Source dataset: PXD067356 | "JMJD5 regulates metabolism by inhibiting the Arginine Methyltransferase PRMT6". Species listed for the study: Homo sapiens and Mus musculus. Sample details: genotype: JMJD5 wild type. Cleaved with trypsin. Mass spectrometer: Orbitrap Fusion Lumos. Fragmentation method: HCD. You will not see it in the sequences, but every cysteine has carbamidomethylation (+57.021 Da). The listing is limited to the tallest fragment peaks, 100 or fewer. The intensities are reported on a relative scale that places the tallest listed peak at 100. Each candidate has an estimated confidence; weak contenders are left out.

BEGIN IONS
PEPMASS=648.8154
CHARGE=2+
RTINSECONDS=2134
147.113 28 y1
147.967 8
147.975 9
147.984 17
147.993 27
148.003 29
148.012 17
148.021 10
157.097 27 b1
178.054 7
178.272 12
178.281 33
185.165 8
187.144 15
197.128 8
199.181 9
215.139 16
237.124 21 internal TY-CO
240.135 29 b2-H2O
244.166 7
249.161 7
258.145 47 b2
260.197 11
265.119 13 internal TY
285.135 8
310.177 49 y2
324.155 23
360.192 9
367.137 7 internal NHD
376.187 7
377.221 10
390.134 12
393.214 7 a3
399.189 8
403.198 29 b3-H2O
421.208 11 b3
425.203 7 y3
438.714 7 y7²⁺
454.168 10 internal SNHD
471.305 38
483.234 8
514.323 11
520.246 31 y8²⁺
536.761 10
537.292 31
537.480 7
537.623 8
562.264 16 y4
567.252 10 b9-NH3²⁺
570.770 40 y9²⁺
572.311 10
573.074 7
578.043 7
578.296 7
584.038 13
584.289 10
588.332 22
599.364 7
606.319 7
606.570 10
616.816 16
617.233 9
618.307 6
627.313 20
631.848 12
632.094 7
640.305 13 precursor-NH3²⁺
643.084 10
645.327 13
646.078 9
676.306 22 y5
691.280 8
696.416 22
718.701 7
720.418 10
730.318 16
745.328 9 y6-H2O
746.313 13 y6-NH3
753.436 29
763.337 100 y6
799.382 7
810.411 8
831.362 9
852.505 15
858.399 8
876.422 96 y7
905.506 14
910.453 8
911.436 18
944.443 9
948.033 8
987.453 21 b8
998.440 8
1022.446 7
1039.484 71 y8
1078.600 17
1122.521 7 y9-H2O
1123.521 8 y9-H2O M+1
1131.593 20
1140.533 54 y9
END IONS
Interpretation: [+43.0058]-LTYLSNHDYK, probability 0.85
Theoretical neutral mass: 1295.6146 Da | Mass error: +1.3 ppm | Bonds covered: 9 of 9 | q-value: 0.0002 | Protein: Target of rapamycin complex 2 subunit MAPKAP1 (MAPKAP1, Q9BPZ7) | Protein's organism: Homo sapiens | Measured neutral mass: 1295.616 Da | Order not fixed by the main ion series: none